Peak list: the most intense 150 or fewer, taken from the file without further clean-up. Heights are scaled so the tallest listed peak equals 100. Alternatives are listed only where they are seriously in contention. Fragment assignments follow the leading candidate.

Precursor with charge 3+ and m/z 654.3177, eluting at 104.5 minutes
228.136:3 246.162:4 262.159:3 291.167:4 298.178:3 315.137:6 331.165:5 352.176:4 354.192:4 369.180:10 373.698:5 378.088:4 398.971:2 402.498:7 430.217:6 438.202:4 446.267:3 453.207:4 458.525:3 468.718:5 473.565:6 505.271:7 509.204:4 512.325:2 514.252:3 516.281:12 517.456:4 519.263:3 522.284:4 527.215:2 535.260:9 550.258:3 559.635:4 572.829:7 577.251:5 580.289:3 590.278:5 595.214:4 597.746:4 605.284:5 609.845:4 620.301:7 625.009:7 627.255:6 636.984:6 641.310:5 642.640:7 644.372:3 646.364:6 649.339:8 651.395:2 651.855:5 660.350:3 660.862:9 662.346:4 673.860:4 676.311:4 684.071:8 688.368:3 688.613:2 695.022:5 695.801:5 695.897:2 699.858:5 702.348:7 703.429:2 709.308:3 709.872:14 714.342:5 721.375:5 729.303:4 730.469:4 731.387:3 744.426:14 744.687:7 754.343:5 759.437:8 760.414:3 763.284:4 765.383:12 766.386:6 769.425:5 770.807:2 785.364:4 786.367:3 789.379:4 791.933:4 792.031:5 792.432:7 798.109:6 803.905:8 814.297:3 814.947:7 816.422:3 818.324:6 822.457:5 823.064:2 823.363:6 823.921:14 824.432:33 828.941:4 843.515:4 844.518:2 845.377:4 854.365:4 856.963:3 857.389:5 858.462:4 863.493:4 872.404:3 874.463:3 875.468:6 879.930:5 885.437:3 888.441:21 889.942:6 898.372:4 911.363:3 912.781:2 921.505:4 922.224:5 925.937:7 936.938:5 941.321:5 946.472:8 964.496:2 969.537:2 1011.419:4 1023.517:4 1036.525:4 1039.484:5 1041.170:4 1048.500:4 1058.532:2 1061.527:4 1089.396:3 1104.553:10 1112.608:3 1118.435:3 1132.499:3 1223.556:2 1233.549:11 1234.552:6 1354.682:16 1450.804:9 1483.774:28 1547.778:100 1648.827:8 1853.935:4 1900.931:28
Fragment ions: 446.267: y4 | 646.364: y6 +EA | 759.437: y7 +L | 874.463: y8 +D | 709.872: y12^2 | 1547.778: y13 +E | 823.921: y14^2 +V | 888.441: y15^2 +E | 818.324: b7 | 1483.774: y13-CH4SO | 765.383: y13-H2O^2 | 791.933: y14-CH4SO^2 | 879.930: y15-NH3^2 | 936.938: y16-NH3^2 | 1023.517: b9-CH4SO | 535.260: b9-H2O^2 | 792.432: y14-CH4SO^2 isotope
Match: ANEVEQM[Oxidation]IRDLEASIAR (probable, 90%)
PTMs: oxidation on M7
Theoretical neutral mass: 1959.9684 Da
Error: -18.9 ppm
Cleavages seen: 9 of 16
Protein: Cytoplasmic dynein 1 heavy chain 1 (DYNC1H1, Q14204)
Location: 3430-3446
Organism: Homo sapiens
Neutral mass: 1959.931 Da

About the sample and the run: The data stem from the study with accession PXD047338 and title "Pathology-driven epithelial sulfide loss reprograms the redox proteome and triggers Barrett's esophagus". Organism of origin: Homo sapiens. The sample: material: esophageal biopsy. Proteins were proteolysed with trypsin. MS used: timsTOF Pro 2.